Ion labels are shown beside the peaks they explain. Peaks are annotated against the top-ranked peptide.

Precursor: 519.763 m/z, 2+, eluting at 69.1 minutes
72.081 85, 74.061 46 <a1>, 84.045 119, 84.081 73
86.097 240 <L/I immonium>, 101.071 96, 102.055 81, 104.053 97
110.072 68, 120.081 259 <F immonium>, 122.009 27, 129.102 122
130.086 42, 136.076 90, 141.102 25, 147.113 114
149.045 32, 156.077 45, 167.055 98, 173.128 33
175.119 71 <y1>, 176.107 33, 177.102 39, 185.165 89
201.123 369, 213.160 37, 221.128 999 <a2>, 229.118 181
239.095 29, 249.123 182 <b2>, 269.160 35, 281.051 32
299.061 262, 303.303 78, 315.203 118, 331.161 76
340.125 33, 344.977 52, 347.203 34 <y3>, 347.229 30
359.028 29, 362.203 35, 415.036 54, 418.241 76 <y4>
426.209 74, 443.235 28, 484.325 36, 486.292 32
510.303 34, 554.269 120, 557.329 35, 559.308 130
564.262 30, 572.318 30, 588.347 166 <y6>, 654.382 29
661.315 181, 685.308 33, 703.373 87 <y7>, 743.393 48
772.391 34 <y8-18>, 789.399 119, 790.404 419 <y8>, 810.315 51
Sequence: TFSDGLAATR
Confidence: 99%
Chemical formula: C44H71N13O16
Matched intensity: 40%
Bond coverage: 6 of 9
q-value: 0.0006
Probable co-eluting peptide: RGPDQMEDALEPAK (3+), giving y1 147.11, y3 315.20, b4 426.21, b5 554.27, y5 557.33, b6 685.31, y7 743.39

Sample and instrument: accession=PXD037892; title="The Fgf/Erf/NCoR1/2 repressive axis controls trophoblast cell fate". Sample organism: Mus musculus. Conditions of this sample: strain: TSGFP trophoblast stem cell line; material: trophoblast stem cells; genotype: Tbl1x-3xFlag overexpression; treatment: PD0325901; dose: 3 µM; extract: anti-FLAG co-immunoprecipitation of nuclear extract, on-bead digest; method: Q Exactive HF. The digestion used trypsin. These are HCD spectra.